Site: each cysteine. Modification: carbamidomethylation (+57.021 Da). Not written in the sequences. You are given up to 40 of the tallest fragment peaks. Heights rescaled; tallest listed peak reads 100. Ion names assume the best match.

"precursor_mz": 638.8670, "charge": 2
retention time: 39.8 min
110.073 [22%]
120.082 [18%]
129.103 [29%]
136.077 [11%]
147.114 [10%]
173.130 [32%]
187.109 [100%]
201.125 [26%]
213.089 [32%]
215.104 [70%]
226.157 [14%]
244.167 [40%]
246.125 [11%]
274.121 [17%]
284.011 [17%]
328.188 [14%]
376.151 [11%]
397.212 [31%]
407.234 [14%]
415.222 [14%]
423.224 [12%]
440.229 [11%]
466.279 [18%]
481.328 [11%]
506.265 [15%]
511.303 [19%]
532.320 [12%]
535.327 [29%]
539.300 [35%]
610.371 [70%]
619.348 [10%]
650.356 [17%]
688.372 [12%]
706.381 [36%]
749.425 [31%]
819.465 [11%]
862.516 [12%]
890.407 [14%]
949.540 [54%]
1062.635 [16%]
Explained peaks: y1-H2O = 129.103, Y immonium = 136.077, y1 = 147.114, int(IS-CO) = 173.130, a2 = 187.109, int(IS) = 201.125, b2 = 215.104, y2-H2O = 226.157, y2 = 244.167, b3 = 328.188, b4-H2O = 397.212, y3 = 407.234, b4 = 415.222, int(VDKY) = 506.265, y4 = 535.327, y5 = 650.356, y6 = 749.425, y7 = 862.516, y8 = 949.540, y9 = 1062.635
Best candidate: DVISLVDKYPK (high)
Monoisotopic mass: 1275.7075 Da; Precursor error: +9.4 ppm; Bond coverage: 9 of 10; Protein: Ketohexokinase (KHK, P50053); Taxon: Homo sapiens; Measured neutral mass: 1275.719 Da

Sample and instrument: Sampled organism(s): Homo sapiens. MS/MS fragmentation: HCD.